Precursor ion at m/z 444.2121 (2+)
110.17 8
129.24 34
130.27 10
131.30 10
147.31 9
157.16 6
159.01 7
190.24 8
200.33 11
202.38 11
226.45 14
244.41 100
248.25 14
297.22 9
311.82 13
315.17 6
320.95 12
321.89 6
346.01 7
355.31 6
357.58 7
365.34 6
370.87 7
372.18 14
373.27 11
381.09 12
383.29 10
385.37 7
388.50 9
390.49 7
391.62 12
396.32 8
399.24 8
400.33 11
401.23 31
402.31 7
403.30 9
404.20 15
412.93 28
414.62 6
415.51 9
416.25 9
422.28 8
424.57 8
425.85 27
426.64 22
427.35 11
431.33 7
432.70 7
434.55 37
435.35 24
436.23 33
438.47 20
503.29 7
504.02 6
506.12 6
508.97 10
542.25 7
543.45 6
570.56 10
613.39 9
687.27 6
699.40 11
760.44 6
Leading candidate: QDRDEPK
Estimated confidence: 35%
Also possible: SC(+57.02)HTGLGR 30%
Fragment matches for the leading candidate:
m/z 129.24: y1-H2O
m/z 147.31: y1
m/z 244.41: y2
m/z 355.31: y3-H2O
m/z 383.29: b3-NH3
m/z 400.33: b3

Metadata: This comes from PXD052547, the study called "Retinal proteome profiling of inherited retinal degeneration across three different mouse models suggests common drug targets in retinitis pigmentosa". The sample derives from Mus musculus. Sample details: material: retina; genotype: RhoP23H/WT heterozygous; health: retinitis pigmentosa model (autosomal dominant). The digestion used trypsin. Instrument used: Orbitrap Fusion Lumos. Fragmentation used: HCD. Low-resolution MS/MS; allow 0.5 m/z on fragment masses.